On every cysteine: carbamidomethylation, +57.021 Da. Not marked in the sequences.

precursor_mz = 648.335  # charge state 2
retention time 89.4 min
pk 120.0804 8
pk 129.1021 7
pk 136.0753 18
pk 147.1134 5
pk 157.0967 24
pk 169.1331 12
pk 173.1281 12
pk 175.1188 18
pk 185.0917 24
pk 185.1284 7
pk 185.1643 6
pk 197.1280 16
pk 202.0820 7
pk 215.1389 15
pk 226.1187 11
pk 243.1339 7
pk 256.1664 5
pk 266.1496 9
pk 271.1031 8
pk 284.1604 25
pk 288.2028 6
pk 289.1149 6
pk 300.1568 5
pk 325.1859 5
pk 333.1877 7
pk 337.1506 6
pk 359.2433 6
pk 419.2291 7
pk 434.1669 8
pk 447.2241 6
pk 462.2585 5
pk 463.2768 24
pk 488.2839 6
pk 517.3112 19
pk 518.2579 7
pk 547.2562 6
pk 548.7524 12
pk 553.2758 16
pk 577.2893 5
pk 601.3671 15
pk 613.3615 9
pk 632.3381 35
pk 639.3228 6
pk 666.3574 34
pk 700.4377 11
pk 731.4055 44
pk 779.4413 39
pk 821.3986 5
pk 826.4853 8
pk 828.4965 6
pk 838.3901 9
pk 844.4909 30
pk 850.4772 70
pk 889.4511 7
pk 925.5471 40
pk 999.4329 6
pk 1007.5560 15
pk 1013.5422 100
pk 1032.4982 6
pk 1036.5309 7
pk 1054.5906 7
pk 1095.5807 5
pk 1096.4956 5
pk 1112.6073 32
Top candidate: SGGSYLVDAITGR
P(correct): 99%
Modified residues: none | Formula: C55H90N16O20 | Calculated monoisotopic mass: 1294.6517 Da | Organism: Mycobacterium tuberculosis | Precursor neutral mass: 1294.655 Da | Order not shown by the fragments: S1-G3, A9-I10, T11-G12
Peak annotations: 175.1188: y1 | 333.1877: y3 | 517.3112: y5 | 632.3381: y6 | 731.4055: y7 | 844.4909: y8 | 1007.5560: y9 | 202.0820: b3 | 289.1149: b4 | 826.4853: y8-H2O | 271.1031: b4-H2O | 434.1669: b5-H2O | 547.2562: b6-H2O | 639.3228: p-H2O++ | 300.1568: int. DAI | 136.0753: imm. Y
Probably co-isolated: SPVYALINTYR [z=2] - 185.0917: b2 | 284.1604: b3 | 447.2241: b4 | 553.2758: y4 | 666.3574: y5 | 779.4413: y6 | 850.4772: y7 | 1013.5422: y8 | 1112.6073: y9

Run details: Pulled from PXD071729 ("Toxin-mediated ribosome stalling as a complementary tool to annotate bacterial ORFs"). Species of origin: Mycobacterium tuberculosis H37Rv. The digesting enzyme was trypsin. Instrument of acquisition: Orbitrap Eclipse.